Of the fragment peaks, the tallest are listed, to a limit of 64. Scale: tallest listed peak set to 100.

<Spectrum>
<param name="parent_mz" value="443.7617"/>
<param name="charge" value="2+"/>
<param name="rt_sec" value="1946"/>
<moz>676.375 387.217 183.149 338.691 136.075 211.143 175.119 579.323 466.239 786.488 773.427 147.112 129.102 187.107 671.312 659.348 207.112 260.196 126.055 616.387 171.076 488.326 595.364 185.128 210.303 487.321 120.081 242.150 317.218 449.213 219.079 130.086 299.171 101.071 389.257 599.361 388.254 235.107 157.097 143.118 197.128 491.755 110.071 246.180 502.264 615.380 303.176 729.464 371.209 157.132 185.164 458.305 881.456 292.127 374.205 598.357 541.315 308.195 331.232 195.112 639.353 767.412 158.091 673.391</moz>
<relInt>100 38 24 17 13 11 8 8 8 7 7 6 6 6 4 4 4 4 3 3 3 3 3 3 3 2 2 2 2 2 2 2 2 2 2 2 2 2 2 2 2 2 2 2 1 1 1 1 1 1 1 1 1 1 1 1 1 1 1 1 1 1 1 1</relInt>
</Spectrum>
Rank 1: LPPLYQR (prob. 99%)
Modifications: none
Error: +1.8 ppm
Share of listed intensity explained: 70%
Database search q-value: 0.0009
Source protein: Prohibitin (LOC116300145, A0A6P8IE11)
What each peak is: immonium Q 101.071 | immonium Y 136.075 | y_1-NH3 158.091 | y_1 175.119 | a_2 183.149 | internal-PP 195.112 | b_2 211.143 | internal-YQ 292.127 | y_2 303.176 | b_3 308.195 | y_5^2 338.691 | internal-PLY 374.205 | y_6^2 387.217 | y_3-NH3 449.213 | y_3 466.239 | internal-PLYQ 502.264 | y_4 579.323 | y_5-NH3 659.348 | y_5 676.375 | y_6 773.427

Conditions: The analysed material came from Actinia fragacea. Experimental condition: material: nematocysts; extract: SDT buffer protein extract, trypsin digest. The digestion used trypsin. Source instrument: Q Exactive HF.